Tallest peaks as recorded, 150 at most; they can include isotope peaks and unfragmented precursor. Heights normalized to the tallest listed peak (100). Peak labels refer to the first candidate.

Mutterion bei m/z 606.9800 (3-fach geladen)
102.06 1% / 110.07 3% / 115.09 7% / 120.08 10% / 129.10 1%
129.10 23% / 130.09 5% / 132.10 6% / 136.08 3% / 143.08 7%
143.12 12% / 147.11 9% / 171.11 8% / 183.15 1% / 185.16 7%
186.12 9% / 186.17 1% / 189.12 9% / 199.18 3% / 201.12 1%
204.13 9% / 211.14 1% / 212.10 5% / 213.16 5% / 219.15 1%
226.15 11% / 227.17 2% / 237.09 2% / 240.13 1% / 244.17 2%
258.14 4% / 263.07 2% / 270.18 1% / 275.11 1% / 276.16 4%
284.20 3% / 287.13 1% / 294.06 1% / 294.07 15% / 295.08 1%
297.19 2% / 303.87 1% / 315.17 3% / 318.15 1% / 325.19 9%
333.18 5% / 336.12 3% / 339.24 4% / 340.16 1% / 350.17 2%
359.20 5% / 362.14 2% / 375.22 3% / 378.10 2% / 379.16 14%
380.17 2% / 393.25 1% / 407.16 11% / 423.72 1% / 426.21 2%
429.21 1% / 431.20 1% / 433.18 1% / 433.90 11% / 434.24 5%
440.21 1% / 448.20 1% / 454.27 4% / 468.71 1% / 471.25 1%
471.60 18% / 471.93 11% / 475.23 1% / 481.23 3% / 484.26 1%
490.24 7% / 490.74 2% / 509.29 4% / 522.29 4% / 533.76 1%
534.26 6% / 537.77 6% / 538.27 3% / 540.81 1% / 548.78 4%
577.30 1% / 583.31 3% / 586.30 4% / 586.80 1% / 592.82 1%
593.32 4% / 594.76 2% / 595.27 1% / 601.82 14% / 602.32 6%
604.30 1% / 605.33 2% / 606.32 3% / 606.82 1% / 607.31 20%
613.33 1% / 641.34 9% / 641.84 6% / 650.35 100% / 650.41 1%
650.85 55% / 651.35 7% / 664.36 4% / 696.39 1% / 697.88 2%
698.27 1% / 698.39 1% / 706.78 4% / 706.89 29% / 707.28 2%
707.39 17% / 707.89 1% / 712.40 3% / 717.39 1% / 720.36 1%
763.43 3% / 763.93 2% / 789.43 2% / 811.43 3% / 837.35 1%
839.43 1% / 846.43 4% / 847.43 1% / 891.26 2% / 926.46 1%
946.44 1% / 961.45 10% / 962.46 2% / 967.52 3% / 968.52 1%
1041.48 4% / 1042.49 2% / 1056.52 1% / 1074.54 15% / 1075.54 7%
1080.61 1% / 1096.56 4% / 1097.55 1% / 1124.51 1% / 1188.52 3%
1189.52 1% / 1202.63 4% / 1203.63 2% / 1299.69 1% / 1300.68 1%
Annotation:
* 147.11 = y1
* 204.13 = y2
* 333.18 = y3
* 448.20 = y4
* 604.30 = y5
* 359.20 = y6++
* 846.43 = y7
* 423.72 = y7++
* 961.45 = y8
* 481.23 = y8++
* 1074.54 = y9
* 537.77 = y9++
* 1202.63 = y10
* 601.82 = y10++
* 1299.69 = y11
* 650.35 = y11++
* 706.89 = y12++
* 763.43 = y13++
* 509.29 = y13+++
* 143.08 = b2
* 294.07 = b3
* 407.16 = b4
* 129.10 = y1-H2O
* 130.09 = y1-NH3
* 186.12 = y2-H2O
* 315.17 = y3-H2O
* 586.30 = y5-H2O
* 1056.52 = y9-H2O
* 592.82 = y10-H2O++
* 641.34 = y11-H2O++
* 697.88 = y12-H2O++
* 115.09 = a2
* 379.16 = a4
* 183.15 = LP-CO internal
* 199.18 = LL-CO internal
* 211.14 = LP internal
* 226.15 = PK internal
* 227.17 = LL internal
* 336.12 = AC(triox)L internal
* 339.24 = LPK internal
* 454.27 = PKLD internal
* 583.31 = PKLDE internal
* 696.39 = PKLDEL internal
* 102.06 = immonium E
* 295.08 = b3 iso1
* 380.17 = a4 iso1
* 538.27 = y9++ iso1
* 602.32 = y10++ iso1
* 641.84 = y11-H2O++ iso1
* 650.85 = y11++ iso1
* 651.35 = y11++ iso2
* 698.39 = y12-H2O++ iso1
* 707.39 = y12++ iso1
* 707.89 = y12++ iso2
* 763.93 = y13++ iso1
* 847.43 = y7 iso1
* 962.46 = y8 iso1
* 1075.54 = y9 iso1
* 1203.63 = y10 iso1
* 1300.68 = y11 iso1
Leading candidate: AAC(triox)LLPKLDELRDEGK
Match confidence: fairly high, 90%
Modifications: trioxidation on C3
Formula: C76H131N21O28S
Calculated monoisotopic mass: 1817.9193 Da
Mass error: -0.6 ppm
Matched intensity: 63%
Species: Homo sapiens
Precursor neutral mass: 1817.918 Da

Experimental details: The biological source of the sample is Homo sapiens. Sample details: material: right atrium biopsy; clinical group: mitral valve regurgitation; fraction: 2. The proteins underwent trypsin digestion. MS/MS on Q Exactive, fragmentation by HCD.